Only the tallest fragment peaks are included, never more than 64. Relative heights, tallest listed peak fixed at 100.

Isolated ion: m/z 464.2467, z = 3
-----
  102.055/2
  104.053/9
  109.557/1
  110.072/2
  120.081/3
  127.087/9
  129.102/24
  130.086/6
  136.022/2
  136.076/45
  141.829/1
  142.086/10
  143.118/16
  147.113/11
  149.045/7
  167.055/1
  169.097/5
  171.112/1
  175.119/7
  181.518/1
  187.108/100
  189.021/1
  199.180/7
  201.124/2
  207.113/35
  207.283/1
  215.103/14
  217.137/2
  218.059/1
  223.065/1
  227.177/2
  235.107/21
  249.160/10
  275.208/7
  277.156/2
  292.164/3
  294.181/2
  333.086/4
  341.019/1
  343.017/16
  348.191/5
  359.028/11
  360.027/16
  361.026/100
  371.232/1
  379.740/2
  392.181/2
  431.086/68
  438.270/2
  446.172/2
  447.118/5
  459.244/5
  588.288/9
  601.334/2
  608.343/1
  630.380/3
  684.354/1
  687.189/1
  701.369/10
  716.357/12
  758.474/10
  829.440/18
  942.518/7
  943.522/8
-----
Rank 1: DVAYLLDYYKK (confidence 99%)
Chemical formula: C67H99N13O19; Calculated mass: 1389.7180 Da; Bond coverage: 8 of 10; Protein match: Uncharacterized protein (NVIE_018820, A0A060HKX6); Protein's organism: Nitrososphaera viennensis; Neutral mass: 1389.718 Da; Order not fixed by the main ion series: D1-V2, A3-Y4
Interpreted peaks:
m/z 129.102: y1-H2O
m/z 130.086: y1-NH3
m/z 136.076: imm. Y
m/z 147.113: y1
m/z 187.108: a2
m/z 215.103: b2
m/z 275.208: y2
m/z 348.191: internal AYL
m/z 392.181: internal LDY
m/z 438.270: y3
m/z 601.334: y4
m/z 716.357: y5
m/z 829.440: y6
m/z 942.518: y7
m/z 943.522: y7 isotope

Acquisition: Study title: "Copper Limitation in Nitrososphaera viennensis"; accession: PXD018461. Sample source (organism): Nitrososphaera viennensis EN76. The study examines how the soil ammonia-oxidizing archaeon Nitrososphaera viennensis responds to copper limitation induced by the chelator TETA. Transcriptomics compared copper-limited and copper-replete cultures. Proteomics covered only two copper-limited cultures harvested on day 13, with no control proteomes. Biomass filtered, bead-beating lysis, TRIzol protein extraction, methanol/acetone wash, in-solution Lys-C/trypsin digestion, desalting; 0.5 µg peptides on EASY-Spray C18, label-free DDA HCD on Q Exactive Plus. The sample: strain: EN76; material: cells; treatment: copper limitation (TETA chelator); time: 13 days; extract: TRIzol protein extract. Peptides were produced with trypsin as the protease. MS/MS acquired on Q Exactive Plus. The peak lists were processed by MaxQuant, which moves fragments of known charge to their 1+ m/z.